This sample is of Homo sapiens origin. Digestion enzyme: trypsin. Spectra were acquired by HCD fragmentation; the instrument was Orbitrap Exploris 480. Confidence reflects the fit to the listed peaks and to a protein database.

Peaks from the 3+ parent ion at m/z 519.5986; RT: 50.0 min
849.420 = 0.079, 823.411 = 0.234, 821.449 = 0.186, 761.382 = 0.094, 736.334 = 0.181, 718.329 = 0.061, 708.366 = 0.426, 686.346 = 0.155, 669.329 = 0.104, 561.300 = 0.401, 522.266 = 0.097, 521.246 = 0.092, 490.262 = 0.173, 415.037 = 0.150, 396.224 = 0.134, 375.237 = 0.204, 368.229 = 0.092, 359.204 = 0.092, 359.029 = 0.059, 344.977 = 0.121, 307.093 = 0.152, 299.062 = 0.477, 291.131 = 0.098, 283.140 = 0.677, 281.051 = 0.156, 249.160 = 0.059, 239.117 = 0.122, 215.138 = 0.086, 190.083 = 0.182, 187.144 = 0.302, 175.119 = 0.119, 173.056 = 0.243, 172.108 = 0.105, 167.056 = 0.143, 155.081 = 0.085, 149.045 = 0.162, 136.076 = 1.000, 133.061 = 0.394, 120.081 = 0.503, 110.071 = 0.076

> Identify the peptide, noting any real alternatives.
1) THPGQSQLFADLSR (confidence 0.99)

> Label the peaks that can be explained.
immonium H 110.071
immonium F 120.081
y1 175.119
b2 239.117
int. PGQ 283.140
y3 375.237
y4 490.262
b5 521.246
y5 561.300
y6 708.366
b7-H2O 718.329
b7 736.334
y7 821.449
b8 849.420